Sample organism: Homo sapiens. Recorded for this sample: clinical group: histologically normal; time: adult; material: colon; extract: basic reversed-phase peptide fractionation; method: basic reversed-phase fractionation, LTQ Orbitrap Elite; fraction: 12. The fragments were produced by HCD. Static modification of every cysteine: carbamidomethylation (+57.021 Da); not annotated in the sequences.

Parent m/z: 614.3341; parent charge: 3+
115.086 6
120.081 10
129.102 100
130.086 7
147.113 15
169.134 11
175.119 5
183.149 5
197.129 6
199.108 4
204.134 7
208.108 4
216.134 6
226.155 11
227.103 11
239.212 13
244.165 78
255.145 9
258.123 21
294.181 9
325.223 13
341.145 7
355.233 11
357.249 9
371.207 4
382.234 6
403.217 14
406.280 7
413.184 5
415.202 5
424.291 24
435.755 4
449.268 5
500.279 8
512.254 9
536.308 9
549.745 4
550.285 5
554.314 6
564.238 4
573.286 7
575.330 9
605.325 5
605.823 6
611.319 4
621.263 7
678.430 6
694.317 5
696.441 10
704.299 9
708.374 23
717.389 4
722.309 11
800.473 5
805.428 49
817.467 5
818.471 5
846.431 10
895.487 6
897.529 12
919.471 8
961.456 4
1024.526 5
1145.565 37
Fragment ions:
147.11 → y1
294.18 → y2
197.13 → y3^2+
611.32 → y5
708.37 → y6
805.43 → y7
403.22 → y7^2+
919.47 → y8
1145.57 → y10
573.29 → y10^2+
696.44 → b7
129.10 → y1-H2O
130.09 → y1-NH3
255.15 → b3-H2O
678.43 → b7-H2O
325.22 → internal KPV
341.15 → internal PEN
413.18 → internal PPSM
415.20 → internal PSMV
424.29 → internal PVKV
512.25 → internal PPSMV
120.08 → immonium F
Best candidate: GSKPVKVPENPPSMVFK - probable, 90%
Modified residues: none
Formula: C84H137N21O23S
Error: -6.1 ppm
From protein: Transgelin (TAGLN, Q01995)
Taxon: Homo sapiens